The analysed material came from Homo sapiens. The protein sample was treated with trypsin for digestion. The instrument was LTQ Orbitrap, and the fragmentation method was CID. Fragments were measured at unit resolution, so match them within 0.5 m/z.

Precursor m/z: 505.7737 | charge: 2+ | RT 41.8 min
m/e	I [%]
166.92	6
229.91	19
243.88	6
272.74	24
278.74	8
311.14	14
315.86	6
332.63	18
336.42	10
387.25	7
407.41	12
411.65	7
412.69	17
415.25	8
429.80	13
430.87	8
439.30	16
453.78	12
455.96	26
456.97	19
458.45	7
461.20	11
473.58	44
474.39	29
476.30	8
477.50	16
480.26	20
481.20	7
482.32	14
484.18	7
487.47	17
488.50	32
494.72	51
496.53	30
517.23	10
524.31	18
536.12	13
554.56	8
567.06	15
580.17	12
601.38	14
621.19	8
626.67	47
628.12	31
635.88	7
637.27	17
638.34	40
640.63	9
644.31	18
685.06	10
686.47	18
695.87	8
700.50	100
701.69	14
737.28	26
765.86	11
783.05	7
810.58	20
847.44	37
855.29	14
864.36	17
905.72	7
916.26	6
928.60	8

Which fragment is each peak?
m/z 487.47: y4+
m/z 601.38: y5+ +N
m/z 700.50: y6+ +V
m/z 847.44: y7+ +M(ox)
m/z 311.14: b2+ +YM(ox)
m/z 524.31: b4+ +VN
m/z 637.27: b5+ +L
m/z 864.36: b7+ +QV
m/z 701.69: y6+ M+1

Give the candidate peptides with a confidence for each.
YM(ox)VNLQVK [very high, 99%]

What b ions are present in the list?
b2, b4, b5 and b7.

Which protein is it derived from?
Rho-related GTP-binding protein RhoD (RHOD, O00212), residues 54 to 61.

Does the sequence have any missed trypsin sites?
No, none.

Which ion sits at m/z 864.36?
The ion observed at m/z 864.36 is b7+. It represents the first 7 residues (YMVNLQV), charge 1+.